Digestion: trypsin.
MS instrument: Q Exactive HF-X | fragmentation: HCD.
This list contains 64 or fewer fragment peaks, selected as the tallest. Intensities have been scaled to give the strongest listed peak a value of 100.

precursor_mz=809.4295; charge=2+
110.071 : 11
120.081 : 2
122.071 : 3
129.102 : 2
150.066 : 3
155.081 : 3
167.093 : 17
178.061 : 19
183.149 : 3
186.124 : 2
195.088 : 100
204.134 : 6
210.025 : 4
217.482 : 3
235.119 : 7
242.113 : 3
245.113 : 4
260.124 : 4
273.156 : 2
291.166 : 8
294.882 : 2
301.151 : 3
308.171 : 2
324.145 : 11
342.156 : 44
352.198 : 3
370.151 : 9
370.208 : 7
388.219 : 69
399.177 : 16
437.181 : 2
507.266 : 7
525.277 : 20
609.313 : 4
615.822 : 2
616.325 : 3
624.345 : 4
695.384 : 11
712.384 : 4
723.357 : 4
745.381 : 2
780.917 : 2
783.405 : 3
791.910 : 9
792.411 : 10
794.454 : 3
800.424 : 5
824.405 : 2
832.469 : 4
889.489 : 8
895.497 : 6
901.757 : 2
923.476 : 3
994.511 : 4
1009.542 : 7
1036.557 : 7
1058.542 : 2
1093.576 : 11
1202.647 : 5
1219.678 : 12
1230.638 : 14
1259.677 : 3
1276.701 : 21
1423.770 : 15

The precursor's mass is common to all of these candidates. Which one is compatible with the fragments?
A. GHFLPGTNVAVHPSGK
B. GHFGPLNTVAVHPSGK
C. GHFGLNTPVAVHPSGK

B, sequence GHFGPLNTVAVHPSGK.

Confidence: almost certain
Peak labels: 204.13 = y2 +GK, 291.17 = y3 +S, 388.22 = y4 +P, 525.28 = y5 +H, 624.35 = y6 +V, 695.38 = y7 +A, 794.45 = y8 +V, 895.50 = y9 +T, 1009.54 = y10 +N, 1219.68 = y12 +PL, 1276.70 = y13 +G, 1423.77 = y14 +F, 712.38 = y14 2+, 780.92 = y15 2+ +H, 195.09 = b2 +GH, 342.16 = b3 +F, 399.18 = b4 +G, 609.31 = b6 +PL, 723.36 = b7 +N, 824.41 = b8 +T, 923.48 = b9 +V, 994.51 = b10 +A, 1093.58 = b11 +V, 1230.64 = b12 +H, 615.82 = b12 2+, 129.10 = y1-H2O, 186.12 = y2-H2O, 273.16 = y3-H2O, 370.21 = y4-H2O, 507.27 = y5-H2O, 1202.65 = y12-NH3, 1259.68 = y13-NH3, 324.15 = b3-H2O, 167.09 = a2, 800.42 = precursor-H2O 2+, 155.08 = int. GP, 235.12 = int. HP, 242.11 = int. PSG, 308.17 = int. AVH, 110.07 = Imm-H, 120.08 = Imm-F, 616.33 = b12 2+ M+1